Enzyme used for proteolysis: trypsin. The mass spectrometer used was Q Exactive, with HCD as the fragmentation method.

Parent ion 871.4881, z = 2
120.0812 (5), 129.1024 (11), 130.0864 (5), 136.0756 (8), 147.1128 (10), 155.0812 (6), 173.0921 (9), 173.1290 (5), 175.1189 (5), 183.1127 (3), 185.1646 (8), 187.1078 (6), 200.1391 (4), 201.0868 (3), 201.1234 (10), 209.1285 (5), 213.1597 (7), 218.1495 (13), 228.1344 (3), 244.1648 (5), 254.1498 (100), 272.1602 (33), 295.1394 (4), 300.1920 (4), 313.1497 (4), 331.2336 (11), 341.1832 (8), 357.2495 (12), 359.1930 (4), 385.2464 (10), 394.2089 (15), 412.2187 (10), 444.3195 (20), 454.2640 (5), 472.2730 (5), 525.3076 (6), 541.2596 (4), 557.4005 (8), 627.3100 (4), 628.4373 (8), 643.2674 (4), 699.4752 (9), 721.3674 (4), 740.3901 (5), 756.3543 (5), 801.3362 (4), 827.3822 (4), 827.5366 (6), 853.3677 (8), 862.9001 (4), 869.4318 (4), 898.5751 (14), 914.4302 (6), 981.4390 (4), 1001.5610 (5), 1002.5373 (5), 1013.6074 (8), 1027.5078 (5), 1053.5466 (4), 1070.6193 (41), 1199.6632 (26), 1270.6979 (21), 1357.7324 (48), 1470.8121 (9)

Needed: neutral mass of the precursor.
(m/z − 1.00728) × 2 = 1740.962 Da.

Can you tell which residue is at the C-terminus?
Lysine, symbol K.

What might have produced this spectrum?
1) ATVISAEGDAQAAILLAK | 0.99

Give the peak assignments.
y1-H2O at 129.1024, y1-NH3 at 130.0864, y1 at 147.1128, b2-H2O at 155.0812, b2 at 173.0921, int VI-CO at 185.1646, y2-H2O at 200.1391, int AE at 201.0868, y2-NH3 at 201.1234, int VI at 213.1597, y2 at 218.1495, a3 at 244.1648, b3-H2O at 254.1498, b3 at 272.1602, int VIS at 300.1920, y3 at 331.2336, a4 at 357.2495, b4 at 385.2464, y4 at 444.3195, b5-H2O at 454.2640, b5 at 472.2730, b6-H2O at 525.3076, y5 at 557.4005, y6 at 628.4373, y7 at 699.4752, y8 at 827.5366, y9 at 898.5751, y10 at 1013.6074, y11 at 1070.6193, y12 at 1199.6632, y13 at 1270.6979, y14 at 1357.7324, y15 at 1470.8121